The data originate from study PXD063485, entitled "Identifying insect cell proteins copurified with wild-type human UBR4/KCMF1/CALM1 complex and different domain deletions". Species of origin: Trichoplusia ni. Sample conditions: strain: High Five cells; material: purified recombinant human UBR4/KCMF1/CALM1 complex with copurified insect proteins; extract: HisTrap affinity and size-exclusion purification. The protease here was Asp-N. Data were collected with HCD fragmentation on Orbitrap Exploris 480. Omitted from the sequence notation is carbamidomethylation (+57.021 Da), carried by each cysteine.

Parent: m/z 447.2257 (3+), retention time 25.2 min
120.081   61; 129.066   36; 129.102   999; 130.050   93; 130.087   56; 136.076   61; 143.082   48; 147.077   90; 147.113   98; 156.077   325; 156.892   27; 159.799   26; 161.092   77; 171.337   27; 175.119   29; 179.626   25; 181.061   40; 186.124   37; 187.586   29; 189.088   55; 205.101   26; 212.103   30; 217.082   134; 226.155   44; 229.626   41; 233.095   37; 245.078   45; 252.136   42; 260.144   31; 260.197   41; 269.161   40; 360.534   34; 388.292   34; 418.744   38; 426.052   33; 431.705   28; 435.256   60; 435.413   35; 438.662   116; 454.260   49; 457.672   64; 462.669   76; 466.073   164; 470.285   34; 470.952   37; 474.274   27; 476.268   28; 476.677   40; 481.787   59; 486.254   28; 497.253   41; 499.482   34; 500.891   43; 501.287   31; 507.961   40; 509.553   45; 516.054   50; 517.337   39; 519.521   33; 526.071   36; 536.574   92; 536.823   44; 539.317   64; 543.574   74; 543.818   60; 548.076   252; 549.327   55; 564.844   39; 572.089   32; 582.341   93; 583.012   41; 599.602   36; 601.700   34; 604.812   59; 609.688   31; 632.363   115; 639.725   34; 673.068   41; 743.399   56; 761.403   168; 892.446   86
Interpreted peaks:
mz,ion
147.113,y1
260.197,y2
388.292,y3
517.337,y4
632.363,y5
761.403,y6
892.446,y7
497.253,y8^2
604.812,y10^2
260.144,b2
129.102,y1-H2O
130.087,y1-NH3
743.399,y6-H2O
Suggested sequence: MKSTMEDEKLK
Certainty: probable
Elemental formula: C55H98N14O20S2 | Calculated mass: 1338.6523 Da | Intensity explained: 32% | Measured neutral mass: 1338.655 Da | Peptide ends: one end was not made by the enzyme | Residues whose order the peaks leave open: none